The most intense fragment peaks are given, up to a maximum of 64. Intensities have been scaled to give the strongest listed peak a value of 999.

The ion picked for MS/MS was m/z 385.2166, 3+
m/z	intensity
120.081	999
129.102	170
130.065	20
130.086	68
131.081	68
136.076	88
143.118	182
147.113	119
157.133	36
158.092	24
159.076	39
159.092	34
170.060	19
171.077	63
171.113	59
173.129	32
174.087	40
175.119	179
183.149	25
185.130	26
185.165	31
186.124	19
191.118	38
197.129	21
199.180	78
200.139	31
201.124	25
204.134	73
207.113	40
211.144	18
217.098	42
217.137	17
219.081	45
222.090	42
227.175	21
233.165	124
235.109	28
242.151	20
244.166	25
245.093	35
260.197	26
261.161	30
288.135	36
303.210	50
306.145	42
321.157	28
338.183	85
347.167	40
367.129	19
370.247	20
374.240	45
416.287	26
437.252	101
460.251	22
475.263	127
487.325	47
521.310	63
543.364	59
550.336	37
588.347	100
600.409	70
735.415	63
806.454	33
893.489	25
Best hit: LFSAFLGDRK (confident, 99%)
Modifications: none; Molecular formula: C54H84N14O14; Precursor error: -1.0 ppm; Cleavages seen: 7 of 9; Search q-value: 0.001; Protein match: glutathione transferase (LOC107050492, A0A8V1AI83); Species: Gallus gallus; Order not shown by the fragments: L1-F2, G7-D8
What each peak is: Imm-F = 120.08, y1-H2O+ = 129.10, y1-NH3+ = 130.09, int(SA-CO) = 131.08, int(LG-CO) = 143.12, y1+ = 147.11, int(SA) = 159.08, int(LG) = 171.11, int(FS-CO) = 207.11, int(FS-H2O) = 217.10, a2+ = 233.17, int(FS) = 235.11, b2+ = 261.16, int(FSA-H2O) = 288.14, y2+ = 303.21, int(FSA) = 306.15, y4+ = 475.26, y5+ = 588.35, y6+ = 735.42, y7+ = 806.45, y8+ = 893.49

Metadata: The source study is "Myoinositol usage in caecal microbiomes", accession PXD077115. Species of origin: Gallus gallus. The sample: material: enrichment culture cell pellet from caecal digesta; treatment: 13C-labelled myo-inositol, 1 mM; dose: 1 mM; time: 8 hour incubation; medium: anaerobic minimal medium, 39 °C. Digested with trypsin. Run on Q Exactive HF, fragmented with HCD.